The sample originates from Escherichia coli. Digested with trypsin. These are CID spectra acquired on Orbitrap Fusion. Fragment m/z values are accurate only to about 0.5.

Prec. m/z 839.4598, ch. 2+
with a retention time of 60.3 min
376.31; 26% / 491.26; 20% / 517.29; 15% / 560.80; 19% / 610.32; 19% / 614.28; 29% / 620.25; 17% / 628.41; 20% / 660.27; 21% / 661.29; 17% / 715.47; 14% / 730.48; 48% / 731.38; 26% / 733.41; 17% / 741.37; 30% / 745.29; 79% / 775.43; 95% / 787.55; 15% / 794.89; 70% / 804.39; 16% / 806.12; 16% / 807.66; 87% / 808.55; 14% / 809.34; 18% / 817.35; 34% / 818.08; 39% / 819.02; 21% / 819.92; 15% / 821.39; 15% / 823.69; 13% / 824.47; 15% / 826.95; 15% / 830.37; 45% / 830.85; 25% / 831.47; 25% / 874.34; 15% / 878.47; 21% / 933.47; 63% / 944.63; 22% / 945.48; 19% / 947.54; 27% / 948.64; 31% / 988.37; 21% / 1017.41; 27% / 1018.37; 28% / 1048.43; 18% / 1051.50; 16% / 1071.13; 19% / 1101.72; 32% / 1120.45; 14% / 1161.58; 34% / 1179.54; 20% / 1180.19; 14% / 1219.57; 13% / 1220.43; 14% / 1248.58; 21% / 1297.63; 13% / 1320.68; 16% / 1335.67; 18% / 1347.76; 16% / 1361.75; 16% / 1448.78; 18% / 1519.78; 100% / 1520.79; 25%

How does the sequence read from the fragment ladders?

The neutral mass of the precursor (m/z 839.4598, 2+) is 1676.905 Da.

y series, C-terminal residue first, counted from water plus a proton (19.018):
y(n) 804.39: +785.37 = unidentified residues
y(n) 933.47: +129.08 = E
y(n) 1048.43: +114.96 = D
y(n) 1161.58: +113.15 = L/I
y(n) 1347.76: +186.18 = a gap that may be W, or A + D, or E + G, or S + V (this step gives no order)
Gap between the last y ion and the whole peptide (MH+): 330.15 = T with the terminal +229.16

With a proton (1.007) as the starting point, the b ladder from the N-terminus reads:
b(n) 517.29: +516.28 = a gap that may be M + R, or T + W, after taking off the terminal +229.16 (this step gives no order)
b(n) 745.29: +228.00 = a gap that may be D + L/I, or E + V, or M + P, or N + N (this step gives no order)
b(n) 874.34: +129.05 = E
b(n) 988.37: +114.03 = N
b(n) 1101.72: +113.35 = L/I
b(n) 1248.58: +146.86 = F
b(n) 1361.75: +113.17 = L/I
From the final b ion to the full peptide (MH+, water subtracted): 298.15 = unidentified residues

Partial sequence: (+229.16)-T[gap 186.18]LDENLFL[gap 298.15]. L is written for L/I.

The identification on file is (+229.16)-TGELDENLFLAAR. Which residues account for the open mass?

GE weighs 186.064, for the gap of 186.18.
AAR weighs 298.175, for the gap of 298.15.
Peptide mass: 1676.894 Da (calculated).

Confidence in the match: 99%
Annotation: b_3 at 517.29 | b_5 at 745.29 | y_7 at 804.39 | precursor-H2O²⁺ at 830.37 | b_6 at 874.34 | y_8 at 933.47 | b_7 at 988.37 | y_9 at 1048.43 | b_8 at 1101.72 | y_10 at 1161.58 | b_9 at 1248.58 | y_12 at 1347.76 | b_10 at 1361.75